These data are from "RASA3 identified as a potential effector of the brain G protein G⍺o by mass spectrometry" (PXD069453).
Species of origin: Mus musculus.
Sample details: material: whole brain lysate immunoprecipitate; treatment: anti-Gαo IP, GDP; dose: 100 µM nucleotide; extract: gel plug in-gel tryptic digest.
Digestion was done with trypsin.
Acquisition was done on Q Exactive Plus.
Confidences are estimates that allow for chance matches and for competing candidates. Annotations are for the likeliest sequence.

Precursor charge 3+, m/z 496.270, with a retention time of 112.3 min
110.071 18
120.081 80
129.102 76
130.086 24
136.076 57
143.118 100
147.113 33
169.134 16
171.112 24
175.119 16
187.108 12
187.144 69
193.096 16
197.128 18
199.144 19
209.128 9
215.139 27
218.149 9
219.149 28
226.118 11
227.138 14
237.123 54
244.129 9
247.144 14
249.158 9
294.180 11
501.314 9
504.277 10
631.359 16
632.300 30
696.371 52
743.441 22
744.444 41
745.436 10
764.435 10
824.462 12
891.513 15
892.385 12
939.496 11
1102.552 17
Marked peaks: y1 at 147.113, y2 at 294.180, y6 at 696.371, y7 at 824.462, y8 at 939.496, y9 at 1102.552, b2 at 171.112, y1-H2O at 129.102, y1-NH3 at 130.086, a2 at 143.118, int TL-CO at 187.144, int TL-H2O at 197.128, int TL at 215.139, int DK at 244.129, imm(F) at 120.081, imm(Y) at 136.076
Suggested sequence: AVTLYDKPASFFK
Reliability: 99%
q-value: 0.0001; Stretches of unproven order: A1-V2, T3-L4, P8-F11